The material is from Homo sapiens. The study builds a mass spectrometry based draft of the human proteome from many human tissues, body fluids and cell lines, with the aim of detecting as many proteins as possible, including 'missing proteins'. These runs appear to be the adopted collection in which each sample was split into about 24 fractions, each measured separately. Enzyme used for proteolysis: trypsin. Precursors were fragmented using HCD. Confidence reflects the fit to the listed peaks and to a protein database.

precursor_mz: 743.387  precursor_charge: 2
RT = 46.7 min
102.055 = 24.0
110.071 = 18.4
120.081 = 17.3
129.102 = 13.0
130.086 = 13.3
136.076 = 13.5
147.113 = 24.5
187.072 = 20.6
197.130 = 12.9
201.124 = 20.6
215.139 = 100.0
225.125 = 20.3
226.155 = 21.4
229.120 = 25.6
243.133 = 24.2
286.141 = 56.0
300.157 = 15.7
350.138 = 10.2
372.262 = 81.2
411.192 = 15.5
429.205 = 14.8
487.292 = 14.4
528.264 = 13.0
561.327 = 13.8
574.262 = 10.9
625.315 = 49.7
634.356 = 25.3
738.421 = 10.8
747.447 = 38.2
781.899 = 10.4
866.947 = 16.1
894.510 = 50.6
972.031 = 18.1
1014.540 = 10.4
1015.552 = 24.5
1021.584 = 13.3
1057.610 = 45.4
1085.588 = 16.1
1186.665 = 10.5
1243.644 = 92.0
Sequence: ELGEYFLFDPKK
How sure: 0.99
Runners-up: none
PTMs: none
Molecular formula: C72H104N14O20
Theoretical neutral mass: 1484.7551 Da
Backbone bonds with an ion: 9 of 11
Source protein: Protein diaphanous homolog 1 (DIAPH1, O60610)
Taxon: Homo sapiens
Precursor neutral mass: 1484.759 Da
Interpreted peaks: 147.113: y1 | 372.262: y3 | 487.292: y4 | 634.356: y5 | 747.447: y6 | 894.510: y7 | 1243.644: y10 | 243.133: b2 | 300.157: b3 | 429.205: b4 | 129.102: y1-H2O | 130.086: y1-NH3 | 225.125: b2-H2O | 411.192: b4-H2O | 574.262: b5-H2O | 102.055: a1 | 215.139: a2 | 187.072: internal GE | 226.155: internal PK | 350.138: internal GEY | 120.081: imm F | 136.076: imm Y